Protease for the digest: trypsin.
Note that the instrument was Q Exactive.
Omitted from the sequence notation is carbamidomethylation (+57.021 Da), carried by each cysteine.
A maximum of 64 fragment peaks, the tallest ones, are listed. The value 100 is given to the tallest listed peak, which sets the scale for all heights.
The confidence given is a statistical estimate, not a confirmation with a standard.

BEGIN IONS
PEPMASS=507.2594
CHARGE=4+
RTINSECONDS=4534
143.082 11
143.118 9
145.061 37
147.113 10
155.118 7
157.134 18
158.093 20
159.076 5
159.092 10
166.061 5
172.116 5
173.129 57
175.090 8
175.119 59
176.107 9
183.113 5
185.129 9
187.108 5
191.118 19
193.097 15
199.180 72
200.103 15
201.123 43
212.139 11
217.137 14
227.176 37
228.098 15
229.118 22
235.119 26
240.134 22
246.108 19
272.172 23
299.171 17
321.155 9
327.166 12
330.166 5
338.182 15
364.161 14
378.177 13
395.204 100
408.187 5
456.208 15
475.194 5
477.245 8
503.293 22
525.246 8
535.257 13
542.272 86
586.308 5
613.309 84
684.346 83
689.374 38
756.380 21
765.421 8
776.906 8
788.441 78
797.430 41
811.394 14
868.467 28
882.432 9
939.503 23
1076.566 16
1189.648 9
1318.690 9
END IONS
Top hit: SGTVEPHELHAALAAFGYR (0.99)
PTMs: none; Precursor mass error: +0.8 ppm; Explained intensity: 65%; Backbone bonds with an ion: 15 of 18; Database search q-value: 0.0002; Neutral mass: 2025.008 Da; Order not shown by the fragments: S1-G2, V4-E5, P6-H7
Fragment ions:
143.082  int(AA)
145.061  b2
157.134  int(AL-CO)
158.093  y1-NH3
159.076  int(GT)
173.129  int(TV-CO)
175.119  y1
183.113  int(TV-H2O)
185.129  int(AL)
201.123  int(TV)
228.098  b3-H2O
229.118  int(VE)
235.119  int(PH)
246.108  b3
321.155  y2-NH3
327.166  b4-H2O
330.166  int(TVE)
338.182  y2
364.161  int(EPH)
378.177  y3-NH3
395.204  y3
456.208  b5-H2O
477.245  int(PHEL)
525.246  y4-NH3
535.257  b10-H2O++
542.272  y4
613.309  y5
684.346  y6
776.906  y14++
797.430  y7
868.467  y8
939.503  y9
1076.566  y10
1189.648  y11
1318.690  y12